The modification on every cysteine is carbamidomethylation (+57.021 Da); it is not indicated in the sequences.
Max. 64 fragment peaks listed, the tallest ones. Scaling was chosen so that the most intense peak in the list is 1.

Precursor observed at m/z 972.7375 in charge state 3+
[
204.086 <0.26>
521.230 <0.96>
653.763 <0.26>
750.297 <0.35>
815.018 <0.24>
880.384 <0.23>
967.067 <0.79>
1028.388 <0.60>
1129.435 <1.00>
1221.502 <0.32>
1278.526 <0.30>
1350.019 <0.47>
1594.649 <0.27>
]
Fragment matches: y3 +CWR 521.230 | y5 +ND 750.297 | y7 +YD 1028.388 | y8 +T 1129.435 | y22-NH3++ 1350.019 | precursor-NH3+++ 967.067
Proposed peptide: VTCDGAYRPVCAQDGHTYDNDCWR (low, 60%)
Observed mass: 2915.191 Da

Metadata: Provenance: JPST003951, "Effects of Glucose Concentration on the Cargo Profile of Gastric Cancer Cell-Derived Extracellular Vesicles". The sample comes from Mus musculus. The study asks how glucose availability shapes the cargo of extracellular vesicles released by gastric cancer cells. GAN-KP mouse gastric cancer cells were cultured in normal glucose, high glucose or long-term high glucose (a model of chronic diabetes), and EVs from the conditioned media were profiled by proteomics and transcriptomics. Sample conditions: strain: GAN-KP gastric cancer cells; material: extracellular vesicles from conditioned medium. Digestion of the proteins employed trypsin. The instrument in this experiment was Q Exactive.